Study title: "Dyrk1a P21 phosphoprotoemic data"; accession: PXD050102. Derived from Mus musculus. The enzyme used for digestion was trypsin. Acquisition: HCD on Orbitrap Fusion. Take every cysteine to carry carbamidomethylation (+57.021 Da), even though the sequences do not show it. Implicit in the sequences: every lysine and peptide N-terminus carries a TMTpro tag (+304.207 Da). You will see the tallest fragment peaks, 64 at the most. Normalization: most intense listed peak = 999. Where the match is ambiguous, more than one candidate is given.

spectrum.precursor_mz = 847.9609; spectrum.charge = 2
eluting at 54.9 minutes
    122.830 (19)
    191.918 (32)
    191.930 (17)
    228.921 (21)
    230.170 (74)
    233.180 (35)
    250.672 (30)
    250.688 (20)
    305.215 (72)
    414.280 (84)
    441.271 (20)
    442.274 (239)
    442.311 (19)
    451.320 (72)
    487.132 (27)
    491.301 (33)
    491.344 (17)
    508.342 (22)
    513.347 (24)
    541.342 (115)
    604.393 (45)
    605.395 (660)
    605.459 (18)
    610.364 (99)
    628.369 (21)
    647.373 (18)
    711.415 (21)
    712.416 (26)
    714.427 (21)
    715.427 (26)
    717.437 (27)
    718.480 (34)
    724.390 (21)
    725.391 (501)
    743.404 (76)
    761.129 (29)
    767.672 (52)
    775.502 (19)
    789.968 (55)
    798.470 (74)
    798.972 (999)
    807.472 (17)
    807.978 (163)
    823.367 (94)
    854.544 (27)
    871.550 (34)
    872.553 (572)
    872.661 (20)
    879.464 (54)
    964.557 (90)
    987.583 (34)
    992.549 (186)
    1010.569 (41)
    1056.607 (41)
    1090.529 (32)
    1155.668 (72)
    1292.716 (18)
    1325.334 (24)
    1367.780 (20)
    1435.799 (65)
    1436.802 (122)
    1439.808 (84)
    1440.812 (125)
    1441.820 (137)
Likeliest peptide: HVS[Phospho]DPGLPGK (99%)
Theoretical neutral mass: 1693.9050 Da | Matched intensity: 68% | Backbone bonds with an ion: 9 of 9 | From protein: Voltage-gated inwardly rectifying potassium channel KCNH7 (Kcnh7, Q9ER47) | Position in protein: 1186-1195 | Observed mass: 1693.907 Da | Order not fixed by the main ion series: none
Peak identities:
ion	m/z
parent-98^2+	798.97
y3	605.40
y6	872.55
b4-98	725.39
b1	442.27
b7-98	992.55
b2	541.34
b3-98	610.36
b4	823.37
a1	414.28
y9-98	1155.67
tag ion	305.22
y1	451.32
b6-98	879.46
y8-98	1056.61
y4	718.48
y7	987.58
b7	1090.53
a2	513.35
y2	508.34
y5	775.50